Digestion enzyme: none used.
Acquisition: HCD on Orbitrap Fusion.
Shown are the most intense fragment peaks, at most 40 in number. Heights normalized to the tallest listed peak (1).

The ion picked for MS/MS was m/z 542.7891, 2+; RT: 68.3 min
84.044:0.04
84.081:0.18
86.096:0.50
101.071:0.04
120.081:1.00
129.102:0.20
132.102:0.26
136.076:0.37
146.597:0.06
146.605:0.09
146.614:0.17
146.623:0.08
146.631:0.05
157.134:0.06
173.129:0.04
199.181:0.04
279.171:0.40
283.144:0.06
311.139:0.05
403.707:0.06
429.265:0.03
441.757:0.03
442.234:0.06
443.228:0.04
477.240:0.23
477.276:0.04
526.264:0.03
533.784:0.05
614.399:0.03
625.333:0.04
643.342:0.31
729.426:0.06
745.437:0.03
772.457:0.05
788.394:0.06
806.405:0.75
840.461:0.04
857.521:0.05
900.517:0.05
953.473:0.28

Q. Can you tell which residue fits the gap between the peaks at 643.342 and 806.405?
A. The residue matching the gap of 163.063 is tyrosine (Y), residue mass 163.063.

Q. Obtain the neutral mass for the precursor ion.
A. 1083.564 Da [(m/z − 1.00728) × 2].

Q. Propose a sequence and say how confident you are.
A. KQADTVYFL, very high, 99%

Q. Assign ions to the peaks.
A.
132.10  y1
279.17  y2
442.23  y3
443.23  b4
643.34  b6
806.41  b7
403.71  b7 2+
953.47  b8
477.24  b8 2+
526.26  b5-H2O
625.33  b6-H2O
788.39  b7-H2O
533.78  p-H2O 2+
283.14  int(YF-CO)
311.14  int(YF)
84.04  imm. Q-NH3
84.08  imm. K-NH3
86.10  imm. L/I
101.07  imm. Q
120.08  imm. F
136.08  imm. Y

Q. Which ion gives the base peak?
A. m/z 120.081 is due to imm. F, that is, the immonium ion of phenylalanine.

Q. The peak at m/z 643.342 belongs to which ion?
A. Peak at m/z 643.342, assigned b6: the first 6 residues (KQADTV), charge 1+.

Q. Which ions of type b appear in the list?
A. b4, b6, b7 and b8.